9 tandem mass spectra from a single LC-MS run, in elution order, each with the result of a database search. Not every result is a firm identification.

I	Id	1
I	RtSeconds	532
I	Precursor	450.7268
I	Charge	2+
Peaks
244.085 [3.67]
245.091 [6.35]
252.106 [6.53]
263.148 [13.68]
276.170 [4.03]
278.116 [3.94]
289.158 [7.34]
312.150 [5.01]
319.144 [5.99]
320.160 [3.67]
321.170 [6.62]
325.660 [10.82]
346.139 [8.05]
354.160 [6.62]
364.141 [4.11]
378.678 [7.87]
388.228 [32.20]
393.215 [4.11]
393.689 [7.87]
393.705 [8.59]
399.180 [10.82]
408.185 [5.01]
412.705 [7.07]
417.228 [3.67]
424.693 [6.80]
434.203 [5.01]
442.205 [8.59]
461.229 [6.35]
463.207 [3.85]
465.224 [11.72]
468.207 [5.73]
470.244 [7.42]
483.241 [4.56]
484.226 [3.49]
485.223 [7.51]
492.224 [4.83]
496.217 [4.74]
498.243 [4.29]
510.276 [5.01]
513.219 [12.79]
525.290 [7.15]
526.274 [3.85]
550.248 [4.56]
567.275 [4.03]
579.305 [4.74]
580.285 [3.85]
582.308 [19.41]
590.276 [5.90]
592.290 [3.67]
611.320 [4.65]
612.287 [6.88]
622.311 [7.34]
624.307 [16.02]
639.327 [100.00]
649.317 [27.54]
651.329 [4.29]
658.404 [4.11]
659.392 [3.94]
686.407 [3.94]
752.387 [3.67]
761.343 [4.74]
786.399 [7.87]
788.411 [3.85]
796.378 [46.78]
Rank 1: NFGGHVGGR
Est. probability: 99%
Runners-up: n/a
Mods: none; Elemental formula: C38H57N15O11; Residues the ladder does not order: G7-R9
Assignments: 245.091: b2-NH3 | 252.106: internal GGH | 263.148: y5++ | 289.158: y3 | 319.144: b3 | 388.228: y4 | 393.705: y8++ | 399.180: internal FGGH | 442.205: precursor-NH3++ | 485.223: a5 | 513.219: b5 | 525.290: y5 | 582.308: y6 | 612.287: b6 | 622.311: y7-NH3 | 639.327: y7 | 786.399: y8

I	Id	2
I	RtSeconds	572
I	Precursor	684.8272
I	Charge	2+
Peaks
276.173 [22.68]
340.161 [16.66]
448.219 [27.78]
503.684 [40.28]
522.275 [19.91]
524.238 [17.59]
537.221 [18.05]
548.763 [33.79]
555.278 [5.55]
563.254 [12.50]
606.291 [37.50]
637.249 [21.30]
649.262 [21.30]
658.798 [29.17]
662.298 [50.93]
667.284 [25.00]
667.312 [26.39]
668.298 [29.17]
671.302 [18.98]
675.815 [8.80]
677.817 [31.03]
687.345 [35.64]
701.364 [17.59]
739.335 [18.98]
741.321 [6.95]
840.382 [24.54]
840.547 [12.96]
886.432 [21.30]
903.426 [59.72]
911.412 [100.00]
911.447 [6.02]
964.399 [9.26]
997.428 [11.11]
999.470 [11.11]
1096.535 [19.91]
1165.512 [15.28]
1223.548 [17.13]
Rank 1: GTKNGTQTDFDGK
Est. probability: 85%
Runners-up: GTNKGTQTDFDGK (confidence 5%)
Mods: none; Elemental formula: C56H89N17O23; Species: Flavobacterium johnsoniae; Residues the ladder does not order: G1-G5, T6-Q7, T8-D9, F10-D11, G12-K13
Assignments (best match): 448.219: y4-H2O | 563.254: y5-H2O | 675.815: precursor-H2O++ | 687.345: b7 | 903.426: b9 | 911.412: y8 | 1165.512: b11

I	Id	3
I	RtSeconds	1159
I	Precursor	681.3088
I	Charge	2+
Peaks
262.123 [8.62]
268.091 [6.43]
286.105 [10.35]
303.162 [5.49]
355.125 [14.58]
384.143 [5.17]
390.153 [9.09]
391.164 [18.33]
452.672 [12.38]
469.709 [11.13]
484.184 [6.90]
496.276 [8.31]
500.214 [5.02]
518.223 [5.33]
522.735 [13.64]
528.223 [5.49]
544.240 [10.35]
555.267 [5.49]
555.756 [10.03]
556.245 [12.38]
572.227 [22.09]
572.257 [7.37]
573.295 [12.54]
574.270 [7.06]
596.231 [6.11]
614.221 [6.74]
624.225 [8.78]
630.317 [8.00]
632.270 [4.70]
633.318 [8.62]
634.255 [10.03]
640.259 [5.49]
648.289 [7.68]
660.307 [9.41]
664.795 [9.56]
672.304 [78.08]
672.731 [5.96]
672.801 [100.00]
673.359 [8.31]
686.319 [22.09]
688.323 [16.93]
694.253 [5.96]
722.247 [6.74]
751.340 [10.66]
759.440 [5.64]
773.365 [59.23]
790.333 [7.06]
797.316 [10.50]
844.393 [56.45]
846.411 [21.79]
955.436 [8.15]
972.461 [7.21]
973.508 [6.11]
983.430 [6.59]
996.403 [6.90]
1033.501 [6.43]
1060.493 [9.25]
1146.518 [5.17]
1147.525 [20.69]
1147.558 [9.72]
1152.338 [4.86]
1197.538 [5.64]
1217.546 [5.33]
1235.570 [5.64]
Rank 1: QSSSQASNYSFR
Est. probability: 99%
Runners-up: n/a
Mods: none; Elemental formula: C56H84N18O22; Species: Flavobacterium johnsoniae; Residues the ladder does not order: Q1-S2, Y9-R12
Assignments: 286.105: b3-NH3 | 500.214: b5-H2O | 518.223: b5 | 555.267: y4-NH3 | 572.227: b6-NH3 | 672.304: precursor-H2O++ | 672.801: precursor-NH3++ | 686.319: y5 | 773.365: y6 | 790.333: b8 | 844.393: y7 | 955.436: y8-NH3 | 972.461: y8 | 1146.518: y10

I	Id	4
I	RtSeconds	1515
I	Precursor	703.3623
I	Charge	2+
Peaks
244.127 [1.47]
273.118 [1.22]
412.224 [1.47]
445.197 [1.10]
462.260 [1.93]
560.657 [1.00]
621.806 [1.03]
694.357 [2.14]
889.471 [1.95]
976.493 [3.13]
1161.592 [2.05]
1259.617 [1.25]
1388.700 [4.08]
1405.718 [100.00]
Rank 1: KDSVSANELSEVK
Est. probability: 90%
Runners-up: n/a
Mods: none; Elemental formula: C58H100N16O24; Species: Flavobacterium johnsoniae; Residues the ladder does not order: K1-D2, S3-V4, A6-L9, S10-V12
Assignments: 244.127: b2 | 412.224: b4-H2O | 462.260: y4 | 621.806: b12-NH3++ | 694.357: precursor-H2O++ | 889.471: y8 | 976.493: y9 | 1259.617: b12 | 1405.718: precursor

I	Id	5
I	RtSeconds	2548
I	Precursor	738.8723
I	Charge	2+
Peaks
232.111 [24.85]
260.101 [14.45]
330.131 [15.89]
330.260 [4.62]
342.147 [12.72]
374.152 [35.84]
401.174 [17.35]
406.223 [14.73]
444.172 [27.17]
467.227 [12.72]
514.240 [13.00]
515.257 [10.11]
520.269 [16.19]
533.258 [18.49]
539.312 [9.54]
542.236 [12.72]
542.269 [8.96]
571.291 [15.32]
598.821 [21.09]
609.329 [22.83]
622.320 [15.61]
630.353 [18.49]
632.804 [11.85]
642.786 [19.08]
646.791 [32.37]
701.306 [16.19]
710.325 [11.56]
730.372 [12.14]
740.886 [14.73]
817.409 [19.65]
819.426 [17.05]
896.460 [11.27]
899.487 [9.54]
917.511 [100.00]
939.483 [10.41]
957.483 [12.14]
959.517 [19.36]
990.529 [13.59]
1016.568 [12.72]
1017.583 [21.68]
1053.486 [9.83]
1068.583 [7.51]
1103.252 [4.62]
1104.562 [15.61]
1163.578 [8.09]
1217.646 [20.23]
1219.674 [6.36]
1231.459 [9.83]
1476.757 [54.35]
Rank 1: C[Carbamidomethyl]VNSVGININTASK
Est. probability: 90%
Runners-up: n/a
Mods: carbamidomethylation on C1; Elemental formula: C60H105N19O22S; Species: Flavobacterium johnsoniae; Residues the ladder does not order: C1-V2, G6-I9, T11-K14
Assignments: 232.111: a2 | 374.152: b3 | 406.223: y4 | 520.269: y5 | 542.236: b5-H2O | 609.329: y12++ | 730.372: precursor-NH3++ | 899.487: y9-H2O | 917.511: y9 | 939.483: b9-H2O | 957.483: b9 | 1016.568: y10 | 1217.646: y12

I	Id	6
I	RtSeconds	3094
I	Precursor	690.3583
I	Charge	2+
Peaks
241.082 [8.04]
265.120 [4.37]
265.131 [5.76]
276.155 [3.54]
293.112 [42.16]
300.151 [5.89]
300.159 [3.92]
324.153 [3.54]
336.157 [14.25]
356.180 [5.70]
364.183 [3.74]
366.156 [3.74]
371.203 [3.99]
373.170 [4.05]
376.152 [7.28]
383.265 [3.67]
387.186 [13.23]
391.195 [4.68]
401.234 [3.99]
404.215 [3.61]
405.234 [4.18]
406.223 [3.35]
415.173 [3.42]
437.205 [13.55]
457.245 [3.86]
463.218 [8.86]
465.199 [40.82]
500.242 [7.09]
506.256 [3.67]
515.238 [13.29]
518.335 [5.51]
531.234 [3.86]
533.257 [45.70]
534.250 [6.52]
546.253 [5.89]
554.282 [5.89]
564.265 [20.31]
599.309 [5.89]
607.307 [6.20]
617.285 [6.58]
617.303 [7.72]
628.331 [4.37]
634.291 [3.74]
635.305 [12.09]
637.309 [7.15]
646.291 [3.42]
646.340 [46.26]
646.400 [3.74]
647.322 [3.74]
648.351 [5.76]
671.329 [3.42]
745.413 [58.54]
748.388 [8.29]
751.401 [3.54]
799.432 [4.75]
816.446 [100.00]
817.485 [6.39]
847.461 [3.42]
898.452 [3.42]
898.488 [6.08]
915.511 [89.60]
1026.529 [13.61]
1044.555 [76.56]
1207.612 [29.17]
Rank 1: TAYEVAVLEQEK
Est. probability: 99%
Runners-up: n/a
Mods: none; Elemental formula: C61H98N14O22; Residues the ladder does not order: T1-A2, E11-K12
Assignments: 265.120: internal YE-CO | 276.155: y2 | 293.112: internal YE | 336.157: b3 | 383.265: internal VAVL | 387.186: y3-NH3 | 404.215: y3 | 437.205: a4 | 463.218: internal AYEV | 465.199: b4 | 515.238: y4-H2O | 533.257: y4 | 546.253: b5-H2O | 564.265: b5 | 607.307: a6 | 617.285: b6-H2O | 628.331: y5-H2O | 635.305: b6 | 646.340: y5 | 745.413: y6 | 799.432: y7-NH3 | 816.446: y7 | 847.461: b8 | 898.488: y8-NH3 | 915.511: y8 | 1026.529: y9-H2O | 1044.555: y9 | 1207.612: y10

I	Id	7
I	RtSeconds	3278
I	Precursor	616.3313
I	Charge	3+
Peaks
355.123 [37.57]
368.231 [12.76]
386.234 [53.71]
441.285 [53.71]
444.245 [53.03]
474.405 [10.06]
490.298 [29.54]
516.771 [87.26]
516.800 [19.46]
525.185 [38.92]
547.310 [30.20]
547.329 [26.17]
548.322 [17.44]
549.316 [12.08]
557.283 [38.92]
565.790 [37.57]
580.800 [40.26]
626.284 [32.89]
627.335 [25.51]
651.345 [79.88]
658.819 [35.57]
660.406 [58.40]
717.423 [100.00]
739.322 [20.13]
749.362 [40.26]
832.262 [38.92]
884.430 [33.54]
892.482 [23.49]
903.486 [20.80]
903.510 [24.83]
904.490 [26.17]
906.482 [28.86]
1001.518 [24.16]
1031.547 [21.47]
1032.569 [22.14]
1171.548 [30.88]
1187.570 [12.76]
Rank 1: KKEMIWQGEGIGTLTR
Est. probability: 70%
Runners-up: KKEMIWQGEGLGTLTR (confidence 25%)
Assignments (best match): 368.231: b3-H2O | 386.234: b3 | 490.298: y4 | 547.329: y5 | 557.283: b9-NH3++ | 565.790: b9++ | 660.406: y6 | 717.423: y7 | 903.486: y9 | 1001.518: b8 | 1031.547: y10 | 1187.570: b10

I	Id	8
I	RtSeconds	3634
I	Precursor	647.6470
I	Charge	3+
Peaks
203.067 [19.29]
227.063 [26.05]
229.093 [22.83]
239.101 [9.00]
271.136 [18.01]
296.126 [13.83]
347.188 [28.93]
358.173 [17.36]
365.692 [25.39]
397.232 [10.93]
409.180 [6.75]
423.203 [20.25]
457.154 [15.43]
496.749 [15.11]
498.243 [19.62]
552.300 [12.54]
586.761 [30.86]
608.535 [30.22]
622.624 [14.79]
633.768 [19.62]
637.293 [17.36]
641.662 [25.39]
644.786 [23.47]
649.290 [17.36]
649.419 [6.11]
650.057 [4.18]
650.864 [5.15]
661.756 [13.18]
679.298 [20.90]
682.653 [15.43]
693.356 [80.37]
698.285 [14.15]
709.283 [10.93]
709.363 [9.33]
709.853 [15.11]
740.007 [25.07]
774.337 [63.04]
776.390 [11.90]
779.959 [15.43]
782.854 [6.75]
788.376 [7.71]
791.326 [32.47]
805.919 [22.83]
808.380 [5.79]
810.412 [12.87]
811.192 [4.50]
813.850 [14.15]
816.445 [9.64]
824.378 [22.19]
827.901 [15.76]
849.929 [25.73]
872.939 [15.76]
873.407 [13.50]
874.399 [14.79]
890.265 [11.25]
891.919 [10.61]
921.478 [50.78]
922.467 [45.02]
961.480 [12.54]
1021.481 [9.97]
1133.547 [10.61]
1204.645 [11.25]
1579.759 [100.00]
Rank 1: DQSGKEEVFLDPNTFSK
Est. probability: 90%
Runners-up: n/a
Mods: none; Elemental formula: C85H129N21O31; Species: Flavobacterium johnsoniae; Residues the ladder does not order: D1-S3, G4-E7, P12-K17
Assignments: 227.063: b2-NH3 | 347.188: y6++ | 498.243: b5-H2O | 641.662: precursor-H2O+++ | 693.356: y6 | 774.337: b7 | 805.919: y14++ | 808.380: y7 | 873.407: b8 | 921.478: y8 | 1133.547: b10

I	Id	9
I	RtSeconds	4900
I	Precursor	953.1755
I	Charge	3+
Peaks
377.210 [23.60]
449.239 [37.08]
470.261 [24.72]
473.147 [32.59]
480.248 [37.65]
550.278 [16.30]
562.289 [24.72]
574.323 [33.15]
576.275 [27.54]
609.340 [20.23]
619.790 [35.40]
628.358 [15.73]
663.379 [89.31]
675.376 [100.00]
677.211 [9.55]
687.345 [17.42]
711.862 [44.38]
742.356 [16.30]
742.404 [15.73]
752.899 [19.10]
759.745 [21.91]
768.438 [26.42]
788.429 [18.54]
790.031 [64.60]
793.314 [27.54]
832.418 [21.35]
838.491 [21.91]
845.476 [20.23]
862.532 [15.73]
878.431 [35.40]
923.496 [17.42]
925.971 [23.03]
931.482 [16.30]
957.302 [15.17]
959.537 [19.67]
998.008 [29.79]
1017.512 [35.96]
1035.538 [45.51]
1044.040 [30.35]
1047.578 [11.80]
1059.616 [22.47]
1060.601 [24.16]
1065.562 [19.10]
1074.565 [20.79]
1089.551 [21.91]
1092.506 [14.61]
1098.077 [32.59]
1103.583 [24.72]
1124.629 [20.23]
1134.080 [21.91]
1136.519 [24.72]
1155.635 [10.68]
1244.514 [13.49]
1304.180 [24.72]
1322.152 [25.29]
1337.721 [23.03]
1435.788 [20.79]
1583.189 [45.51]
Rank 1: LTYTLAPYAAGAGATVYNTIGIIGDATAK
Est. probability: 90%
Runners-up: n/a
Mods: none; Elemental formula: C130H205N31O41; Species: Flavobacterium johnsoniae; Residues the ladder does not order: L1-A6, P7-Y8, G11-T15, V16-N18, T19-I20, G21-I22, G24-K29
Assignments: 562.289: y6 | 574.323: b5-H2O | 663.379: b6 | 675.376: y7 | 845.476: y9 | 923.496: b8 | 1047.578: b10-H2O | 1059.616: y11 | 1065.562: b10 | 1089.551: y23-NH3++ | 1098.077: y23++ | 1155.635: y12-H2O | 1435.788: y14

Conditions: The sample analysed here came from Flavobacterium johnsoniae. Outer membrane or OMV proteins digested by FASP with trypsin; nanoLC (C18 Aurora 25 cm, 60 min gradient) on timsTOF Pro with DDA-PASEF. Recorded for this sample: medium: CYE medium. Protease used: trypsin. What were the spectra measured on? timsTOF Pro.